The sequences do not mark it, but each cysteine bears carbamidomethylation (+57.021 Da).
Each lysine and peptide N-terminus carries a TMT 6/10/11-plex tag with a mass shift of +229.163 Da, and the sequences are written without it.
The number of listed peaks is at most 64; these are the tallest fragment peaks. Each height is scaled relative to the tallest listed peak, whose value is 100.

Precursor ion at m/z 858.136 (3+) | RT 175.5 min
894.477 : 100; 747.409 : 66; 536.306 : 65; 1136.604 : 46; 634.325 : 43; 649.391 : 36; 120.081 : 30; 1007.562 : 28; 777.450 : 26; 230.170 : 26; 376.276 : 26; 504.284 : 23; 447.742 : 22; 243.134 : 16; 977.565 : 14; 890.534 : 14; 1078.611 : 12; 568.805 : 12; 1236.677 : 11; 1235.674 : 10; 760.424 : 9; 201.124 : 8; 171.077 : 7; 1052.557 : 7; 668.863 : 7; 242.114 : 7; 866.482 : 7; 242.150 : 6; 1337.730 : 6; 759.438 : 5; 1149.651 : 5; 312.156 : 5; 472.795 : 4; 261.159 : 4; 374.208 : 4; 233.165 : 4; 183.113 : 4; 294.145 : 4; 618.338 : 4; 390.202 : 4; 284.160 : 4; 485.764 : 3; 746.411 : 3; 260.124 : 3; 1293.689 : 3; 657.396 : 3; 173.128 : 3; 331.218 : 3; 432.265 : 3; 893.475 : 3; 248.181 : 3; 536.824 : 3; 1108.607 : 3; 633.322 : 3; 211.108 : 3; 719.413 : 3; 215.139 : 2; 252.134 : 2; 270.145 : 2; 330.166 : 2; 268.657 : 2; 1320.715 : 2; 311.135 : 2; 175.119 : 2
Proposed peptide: TTSDLFLEVTSATSLQICK
Confidence in the match: very strong
Mods: only the fixed ones
Elemental formula: C107[13C]8H192N24[15N]2O37S
Matched intensity: 83%
Bond coverage: 17 of 18
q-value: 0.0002
Protein match: Leucine-rich repeat-containing protein 47 (LRRC47, Q8N1G4)
Protein's organism: Homo sapiens
Neutral mass: 2571.386 Da
Residues the ladder does not order: S3-D4
Annotation: 376.276 -> y1, 536.306 -> y2, 268.657 -> y2²⁺, 649.391 -> y3, 777.450 -> y4, 890.534 -> y5, 977.565 -> y6, 1078.611 -> y7, 1149.651 -> y8, 1236.677 -> y9, 1337.730 -> y10, 331.218 -> b1, 432.265 -> b2, 634.325 -> b4, 747.409 -> b5, 894.477 -> b6, 1007.562 -> b7, 1136.604 -> b8, 1235.674 -> b9, 759.438 -> y4-H2O, 760.424 -> y4-NH3, 1320.715 -> y10-NH3, 719.413 -> a5, 866.482 -> a6, 1108.607 -> a8, 173.128 -> int VT-CO, 183.113 -> int VT-H2O, 201.124 -> int VT, 215.139 -> int LE-CO, 233.165 -> int LF-CO, 242.114 -> int TSA-H2O, 242.150 -> int LQ, 243.134 -> int LE, 260.124 -> int TSA, 261.159 -> int LF, 312.156 -> int EVT-H2O, 330.166 -> int EVT, 390.202 -> int FLE, 120.081 -> F immonium, 230.170 -> whole tag

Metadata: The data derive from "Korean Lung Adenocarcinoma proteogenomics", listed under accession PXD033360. This sample is of Homo sapiens origin. Proteogenomic study of lung adenocarcinoma in never-smokers lacking EGFR and ALK alterations, integrating genome, transcriptome and TMT-based proteome and phosphoproteome of tumors and adjacent normal tissue. Tumors were classified into proliferation, immune, angiogenesis and metabolism subgroups with distinct outcomes. Each run is one high-pH fraction of a TMT 10-plex set mixing several patients' samples. For digestion, trypsin was used. The instrument in this experiment was Q Exactive; ions were fragmented by HCD.